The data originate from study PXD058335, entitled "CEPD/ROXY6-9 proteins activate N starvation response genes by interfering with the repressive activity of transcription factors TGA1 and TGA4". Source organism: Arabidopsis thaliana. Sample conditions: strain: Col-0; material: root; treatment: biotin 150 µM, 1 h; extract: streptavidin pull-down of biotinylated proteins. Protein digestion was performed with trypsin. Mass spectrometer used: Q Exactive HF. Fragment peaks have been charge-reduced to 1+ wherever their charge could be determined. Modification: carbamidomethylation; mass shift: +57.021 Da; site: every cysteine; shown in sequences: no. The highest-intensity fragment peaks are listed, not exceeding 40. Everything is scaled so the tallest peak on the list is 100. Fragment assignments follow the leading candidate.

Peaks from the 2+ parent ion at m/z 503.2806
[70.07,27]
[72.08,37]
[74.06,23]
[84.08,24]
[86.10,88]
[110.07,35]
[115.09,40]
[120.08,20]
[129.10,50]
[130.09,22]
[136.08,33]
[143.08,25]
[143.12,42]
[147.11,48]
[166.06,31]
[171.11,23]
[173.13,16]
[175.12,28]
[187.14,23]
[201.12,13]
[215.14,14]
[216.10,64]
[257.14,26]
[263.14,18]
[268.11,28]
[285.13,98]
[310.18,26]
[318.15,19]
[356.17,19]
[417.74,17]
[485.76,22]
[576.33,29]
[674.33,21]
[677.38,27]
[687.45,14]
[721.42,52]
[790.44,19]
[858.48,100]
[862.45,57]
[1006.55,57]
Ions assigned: y1 +K at 147.11, y2 +Y at 310.18, y6 at 721.42, y7 +H at 858.48, b2 +FH at 285.13, b3 +A at 356.17, y1-18 at 129.10, y1-17 at 130.09, a2 at 257.14, int(AV-28) at 143.12, int(AV) at 171.11, imm V at 72.08, imm K-17 at 84.08, imm L/I at 86.10, imm H at 110.07, imm F at 120.08, imm Y at 136.08
First choice: FHAVIQYK
How sure: firm
Modifications: none | Calculated monoisotopic mass: 1004.5444 Da | Backbone bonds with an ion: 5 of 7 | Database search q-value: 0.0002